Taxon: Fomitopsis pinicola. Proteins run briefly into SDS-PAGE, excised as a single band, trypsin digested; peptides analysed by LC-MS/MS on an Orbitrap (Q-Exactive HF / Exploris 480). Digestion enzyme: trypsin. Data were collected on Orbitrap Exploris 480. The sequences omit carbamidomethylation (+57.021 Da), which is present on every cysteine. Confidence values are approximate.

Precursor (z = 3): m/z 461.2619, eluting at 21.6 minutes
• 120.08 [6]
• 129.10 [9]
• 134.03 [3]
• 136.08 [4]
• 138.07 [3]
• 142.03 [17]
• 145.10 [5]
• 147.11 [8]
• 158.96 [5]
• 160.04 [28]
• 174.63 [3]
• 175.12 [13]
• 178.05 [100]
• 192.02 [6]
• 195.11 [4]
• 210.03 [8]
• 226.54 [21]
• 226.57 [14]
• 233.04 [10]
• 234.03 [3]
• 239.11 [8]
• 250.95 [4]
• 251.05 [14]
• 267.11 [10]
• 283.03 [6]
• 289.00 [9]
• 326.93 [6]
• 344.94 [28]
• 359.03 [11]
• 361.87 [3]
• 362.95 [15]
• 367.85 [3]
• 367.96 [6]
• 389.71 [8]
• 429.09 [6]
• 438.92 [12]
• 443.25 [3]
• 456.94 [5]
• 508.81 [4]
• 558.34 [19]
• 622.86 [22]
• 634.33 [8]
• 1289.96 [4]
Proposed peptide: HEVLLRPQYAR
Certainty: almost certain, 99%
Modified residues: none; Theoretical neutral mass: 1380.7626 Da; Mass error: +0.9 ppm; Matched intensity: 18%; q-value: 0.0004; Neutral mass: 1380.764 Da
Explained peaks: 136.08 Y immonium, 175.12 y1, 239.11 a2, 267.11 b2, 508.81 y8++, 558.34 y9++, 622.86 y10++, 634.33 y5